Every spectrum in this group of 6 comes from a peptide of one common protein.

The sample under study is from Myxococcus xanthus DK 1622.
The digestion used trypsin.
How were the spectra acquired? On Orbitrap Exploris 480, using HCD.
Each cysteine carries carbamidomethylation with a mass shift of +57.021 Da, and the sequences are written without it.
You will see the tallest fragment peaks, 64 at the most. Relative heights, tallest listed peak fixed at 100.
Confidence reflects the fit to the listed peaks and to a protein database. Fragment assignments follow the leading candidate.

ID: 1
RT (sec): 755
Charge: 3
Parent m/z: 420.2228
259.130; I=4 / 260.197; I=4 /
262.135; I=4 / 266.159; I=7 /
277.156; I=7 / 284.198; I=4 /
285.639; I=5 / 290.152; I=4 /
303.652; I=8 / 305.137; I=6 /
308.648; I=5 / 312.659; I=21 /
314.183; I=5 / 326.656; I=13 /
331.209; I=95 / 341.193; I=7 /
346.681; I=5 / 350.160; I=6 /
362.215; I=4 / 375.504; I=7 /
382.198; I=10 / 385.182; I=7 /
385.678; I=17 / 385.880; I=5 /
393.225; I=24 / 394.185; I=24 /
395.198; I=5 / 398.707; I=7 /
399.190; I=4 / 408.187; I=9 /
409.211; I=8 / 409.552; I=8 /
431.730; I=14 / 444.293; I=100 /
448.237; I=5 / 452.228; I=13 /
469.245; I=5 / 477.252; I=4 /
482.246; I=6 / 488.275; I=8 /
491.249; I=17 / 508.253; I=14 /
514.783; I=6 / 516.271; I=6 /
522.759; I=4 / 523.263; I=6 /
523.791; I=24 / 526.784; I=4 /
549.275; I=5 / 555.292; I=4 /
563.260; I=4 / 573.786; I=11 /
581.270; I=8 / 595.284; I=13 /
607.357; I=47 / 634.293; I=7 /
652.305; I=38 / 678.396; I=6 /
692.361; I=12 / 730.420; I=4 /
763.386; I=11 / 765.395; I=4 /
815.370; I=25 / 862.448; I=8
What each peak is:
y3 +VGR 331.209
y4 +L 444.293
y5 +Y 607.357
y6 +A 678.396
b2 +HK 266.159
b4 +AD 452.228
b5 +E 581.270
b6 +A 652.305
b6++ 326.656
b7 +Y 815.370
b7++ 408.187
y3-NH3 314.183
b5-H2O 563.260
b6-H2O 634.293
internal YL 277.156
First choice: HKADEAYLVGR, 0.99
Probable second peptide in the scan: NVAIVAHVDHGK (3+), giving y3 341.193, y5 555.292, y7 763.386, y8 862.448

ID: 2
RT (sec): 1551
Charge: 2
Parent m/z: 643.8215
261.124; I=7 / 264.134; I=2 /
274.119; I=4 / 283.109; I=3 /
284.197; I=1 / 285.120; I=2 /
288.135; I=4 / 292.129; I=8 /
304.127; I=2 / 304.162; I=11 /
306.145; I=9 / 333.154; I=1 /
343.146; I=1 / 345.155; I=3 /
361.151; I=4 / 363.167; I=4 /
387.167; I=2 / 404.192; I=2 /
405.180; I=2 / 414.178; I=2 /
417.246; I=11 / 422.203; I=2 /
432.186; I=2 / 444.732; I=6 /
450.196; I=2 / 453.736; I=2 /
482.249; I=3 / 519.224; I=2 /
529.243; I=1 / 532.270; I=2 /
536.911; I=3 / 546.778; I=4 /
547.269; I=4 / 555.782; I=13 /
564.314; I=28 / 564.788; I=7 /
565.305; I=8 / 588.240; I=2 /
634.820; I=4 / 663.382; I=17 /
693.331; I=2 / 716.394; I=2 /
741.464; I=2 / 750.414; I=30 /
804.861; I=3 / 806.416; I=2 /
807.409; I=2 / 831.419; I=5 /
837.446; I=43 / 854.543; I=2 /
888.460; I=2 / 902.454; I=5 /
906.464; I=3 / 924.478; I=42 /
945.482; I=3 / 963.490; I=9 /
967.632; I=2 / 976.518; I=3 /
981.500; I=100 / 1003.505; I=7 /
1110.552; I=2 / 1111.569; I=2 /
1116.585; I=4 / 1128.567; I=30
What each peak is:
y2 +ER 304.162
y3 +L 417.246
y4 +F 564.314
y5 +V 663.382
y6 +S 750.414
y7 +S 837.446
y8 +S 924.478
y9 +G 981.500
y10 +F 1128.567
y10++ 564.788
b3 +SAF 306.145
b4 +G 363.167
b5 +S 450.196
y8-H2O 906.464
y8-H2O++ 453.736
y9-H2O 963.490
y9-H2O++ 482.249
y10-H2O 1110.552
y10-H2O++ 555.782
b3-H2O 288.135
b4-H2O 345.155
b5-H2O 432.186
b6-H2O 519.224
a5 422.203
p-H2O++ 634.820
internal FGS-H2O 274.119
internal FGS 292.129
First choice: SAFGSSSVFLER, 0.99
Probable second peptide in the scan: AVLTADAIIDER (2+), giving b3 284.197, y4 532.270, y6 716.394, y7 831.419, y8 902.454, y9 1003.505, y10 1116.585

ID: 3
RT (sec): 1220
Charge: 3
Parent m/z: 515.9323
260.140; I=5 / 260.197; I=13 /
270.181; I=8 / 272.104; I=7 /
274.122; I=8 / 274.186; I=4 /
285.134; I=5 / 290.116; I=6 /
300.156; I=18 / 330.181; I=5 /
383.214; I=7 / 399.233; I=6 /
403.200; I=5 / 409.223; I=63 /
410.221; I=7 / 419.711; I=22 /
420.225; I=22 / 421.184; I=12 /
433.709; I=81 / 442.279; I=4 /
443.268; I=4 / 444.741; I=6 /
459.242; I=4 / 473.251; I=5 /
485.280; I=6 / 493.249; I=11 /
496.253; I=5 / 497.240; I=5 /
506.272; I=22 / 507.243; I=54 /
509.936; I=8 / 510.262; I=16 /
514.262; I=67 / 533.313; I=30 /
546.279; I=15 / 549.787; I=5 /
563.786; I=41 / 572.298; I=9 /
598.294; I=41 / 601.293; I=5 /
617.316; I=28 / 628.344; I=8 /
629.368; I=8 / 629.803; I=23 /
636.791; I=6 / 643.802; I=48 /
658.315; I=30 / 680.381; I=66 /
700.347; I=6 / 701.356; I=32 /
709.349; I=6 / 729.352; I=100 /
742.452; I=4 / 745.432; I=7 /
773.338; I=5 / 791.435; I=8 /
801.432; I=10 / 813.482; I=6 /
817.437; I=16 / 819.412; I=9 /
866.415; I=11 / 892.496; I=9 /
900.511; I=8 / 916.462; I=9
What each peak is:
y2 +IK 260.197
y3 +C 420.225
y4 +L 533.313
y5 +F 680.381
y6 +H 817.437
y6++ 409.223
y7++ +A 444.741
y8++ +G 473.251
b3 +RIE 399.233
b4 +D 514.262
b5 +S 601.293
b6 +G 658.315
b7 +A 729.352
b8 +H 866.415
b8++ 433.709
b9++ +F 507.243
b10++ +L 563.786
b11++ +C 643.802
b12++ +I 700.347
y3-NH3 403.200
y11-H2O++ 629.803
b4-H2O 496.253
b4-NH3 497.240
a7 701.356
p-NH3+++ 510.262
internal LC 274.122
internal HF 285.134
First choice: RIEDSGAHFLCIK, 0.99

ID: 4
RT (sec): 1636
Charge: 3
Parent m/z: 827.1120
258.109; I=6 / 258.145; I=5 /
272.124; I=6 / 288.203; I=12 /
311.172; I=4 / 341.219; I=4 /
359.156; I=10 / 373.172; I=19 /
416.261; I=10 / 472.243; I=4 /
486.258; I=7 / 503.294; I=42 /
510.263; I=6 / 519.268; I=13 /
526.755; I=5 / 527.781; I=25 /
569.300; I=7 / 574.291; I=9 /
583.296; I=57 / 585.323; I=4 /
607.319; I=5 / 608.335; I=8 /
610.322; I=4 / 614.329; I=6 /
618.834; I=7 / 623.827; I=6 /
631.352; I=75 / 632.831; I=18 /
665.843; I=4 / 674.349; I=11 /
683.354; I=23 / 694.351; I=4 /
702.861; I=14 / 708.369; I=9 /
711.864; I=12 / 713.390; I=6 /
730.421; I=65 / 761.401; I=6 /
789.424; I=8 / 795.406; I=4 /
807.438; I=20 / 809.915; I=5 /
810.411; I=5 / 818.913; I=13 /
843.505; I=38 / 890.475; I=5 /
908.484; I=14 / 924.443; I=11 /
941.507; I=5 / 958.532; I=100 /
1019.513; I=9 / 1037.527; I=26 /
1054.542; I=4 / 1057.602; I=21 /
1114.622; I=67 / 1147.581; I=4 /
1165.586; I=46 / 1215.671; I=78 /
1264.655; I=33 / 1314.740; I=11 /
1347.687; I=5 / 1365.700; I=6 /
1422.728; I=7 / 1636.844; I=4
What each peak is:
y2 +LR 288.203
y3 +Q 416.261
y4 +S 503.294
y5 +Q 631.352
y6 +V 730.421
y7 +L 843.505
y8 +D 958.532
y9 +V 1057.602
y10 +G 1114.622
y11 +T 1215.671
y11++ 608.335
y12 +V 1314.740
b3 +LQV 341.219
b5 +EH 607.319
b6 +T 708.369
b7 +V 807.438
b8 +T 908.484
b9 +E 1037.527
b9++ 519.268
b10 +Q 1165.586
b10++ 583.296
b11 +V 1264.655
b11++ 632.831
b12 +T 1365.700
b12++ 683.354
b13 +G 1422.728
b13++ 711.864
b14++ +V 761.401
b15++ +D 818.913
y5-NH3 614.329
y6-NH3 713.390
y8-NH3 941.507
b7-H2O 789.424
b8-H2O 890.475
b9-H2O 1019.513
b9-H2O++ 510.263
b10-H2O 1147.581
b10-H2O++ 574.291
b11-H2O++ 623.827
b12-H2O 1347.687
b12-H2O++ 674.349
b13-H2O++ 702.861
b15-H2O++ 809.915
internal EQ 258.109
internal VTG 258.145
internal GVD 272.124
internal TEQ 359.156
internal TGVD 373.172
b15-H2O++ iso1 810.411
First choice: LQVEHTVTEQVTGVDLVQSQLR, 0.99

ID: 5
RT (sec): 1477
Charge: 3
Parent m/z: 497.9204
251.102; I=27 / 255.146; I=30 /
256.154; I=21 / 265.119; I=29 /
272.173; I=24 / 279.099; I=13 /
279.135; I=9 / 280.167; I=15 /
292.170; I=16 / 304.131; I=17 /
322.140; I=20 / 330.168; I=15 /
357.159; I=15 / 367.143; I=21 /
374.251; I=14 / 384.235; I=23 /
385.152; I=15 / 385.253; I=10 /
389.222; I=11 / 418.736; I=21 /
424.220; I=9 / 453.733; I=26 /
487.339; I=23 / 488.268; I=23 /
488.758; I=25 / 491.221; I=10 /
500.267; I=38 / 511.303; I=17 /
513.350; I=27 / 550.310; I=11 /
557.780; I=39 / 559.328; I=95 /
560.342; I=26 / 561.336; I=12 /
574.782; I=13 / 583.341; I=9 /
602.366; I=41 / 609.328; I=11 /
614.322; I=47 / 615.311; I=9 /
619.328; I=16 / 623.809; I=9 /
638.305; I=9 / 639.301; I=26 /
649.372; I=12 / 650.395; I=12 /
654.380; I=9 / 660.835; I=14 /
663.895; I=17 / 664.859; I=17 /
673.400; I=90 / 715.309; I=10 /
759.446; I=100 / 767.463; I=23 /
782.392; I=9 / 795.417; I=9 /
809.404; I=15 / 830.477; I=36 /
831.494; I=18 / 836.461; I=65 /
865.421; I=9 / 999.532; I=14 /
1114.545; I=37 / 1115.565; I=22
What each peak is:
y3 +AKR 374.251
y4 +L 487.339
y5 +D 602.366
y6 +A 673.400
y7 +Y 836.461
y7++ 418.736
y8 +Y 999.532
y8++ 500.267
y9 +D 1114.545
y9++ 557.780
y10++ +L 614.322
b2 +YT 265.119
internal TLD 330.168
First choice: YTLDYYADLAKR, 0.99

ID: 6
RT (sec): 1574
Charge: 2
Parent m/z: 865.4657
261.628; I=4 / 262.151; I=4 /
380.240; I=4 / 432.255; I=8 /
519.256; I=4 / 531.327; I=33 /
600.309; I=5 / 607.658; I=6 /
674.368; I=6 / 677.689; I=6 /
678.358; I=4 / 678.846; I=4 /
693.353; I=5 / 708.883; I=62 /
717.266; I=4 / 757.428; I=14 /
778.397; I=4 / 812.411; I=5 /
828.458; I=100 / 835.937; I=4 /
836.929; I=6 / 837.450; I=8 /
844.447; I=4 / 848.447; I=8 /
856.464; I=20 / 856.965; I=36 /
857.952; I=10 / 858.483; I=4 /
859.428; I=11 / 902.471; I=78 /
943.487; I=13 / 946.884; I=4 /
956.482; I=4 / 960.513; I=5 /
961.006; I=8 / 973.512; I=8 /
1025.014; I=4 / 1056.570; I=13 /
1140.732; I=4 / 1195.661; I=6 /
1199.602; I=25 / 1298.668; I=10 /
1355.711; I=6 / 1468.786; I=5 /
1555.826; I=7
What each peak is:
y2 +SR 262.151
y4 +GI 432.255
y5 +V 531.327
y7 +PE 757.428
y8 +A 828.458
y9 +D 943.487
y10 +L 1056.570
y13++ +GFR 708.883
b6 674.368
b8 +LD 902.471
b9 +A 973.512
b11 +PE 1199.602
b11++ 600.309
b12 +V 1298.668
b13 +G 1355.711
b13++ 678.358
b14 +I 1468.786
b15 +S 1555.826
b15++ 778.397
y11-NH3 1195.661
b9-NH3 956.482
p-H2O++ 856.464
p-NH3++ 856.965
First choice: IAEGFRLDAPEVGISR, 0.99

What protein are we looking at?
Pyruvate carboxylase (pyc, Q1D5L2).

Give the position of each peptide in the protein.
HKADEAYLVGR (47-57), SAFGSSSVFLER (198-209), LQVEHTVTEQVTGVDLVQSQLR (300-321), IAEGFRLDAPEVGISR (322-337), YTLDYYADLAKR (694-705), RIEDSGAHFLCIK (705-717).

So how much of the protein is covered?
Of 1164 residues, they cover 85 (7%).